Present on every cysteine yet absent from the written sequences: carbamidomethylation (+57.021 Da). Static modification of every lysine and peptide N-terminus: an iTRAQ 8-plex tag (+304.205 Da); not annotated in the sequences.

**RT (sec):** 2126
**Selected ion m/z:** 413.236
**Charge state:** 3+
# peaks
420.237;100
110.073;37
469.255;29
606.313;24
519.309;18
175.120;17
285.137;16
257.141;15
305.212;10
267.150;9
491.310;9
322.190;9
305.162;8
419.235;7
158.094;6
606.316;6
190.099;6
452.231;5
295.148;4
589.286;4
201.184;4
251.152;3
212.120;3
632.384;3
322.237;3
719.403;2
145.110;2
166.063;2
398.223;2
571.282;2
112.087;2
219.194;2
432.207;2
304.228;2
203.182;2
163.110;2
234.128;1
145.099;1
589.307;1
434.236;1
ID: DVIHFFR [near certain]
Modified residues: only the fixed ones | Monoisotopic mass: 1236.6922 Da | Intensity explained: 80% | Bond coverage: 6 of 6 | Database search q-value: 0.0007 | Observed mass: 1236.686 Da
Fragment annotation:
ion	m/z
imm H	110.073
imm R-NH3	112.087
y1-NH3	158.094
y1	175.120
internal-IH	251.152
internal-HF-CO	257.141
internal-HF	285.137
y4-NH3 2+	295.148
y2-NH3	305.162
whole tag	305.212
y2	322.190
b1	420.237
internal-HFF	432.207
y3-NH3	452.231
y3	469.255
a2	491.310
b2	519.309
y4-NH3	589.286
y4	606.316
b3	632.384
y5	719.403

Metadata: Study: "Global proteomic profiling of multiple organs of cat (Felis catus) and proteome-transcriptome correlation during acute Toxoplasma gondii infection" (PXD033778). Species: Felis catus. The sample: time: 7 days post-infection. Digestion: trypsin. The measurements were made on TripleTOF 5600.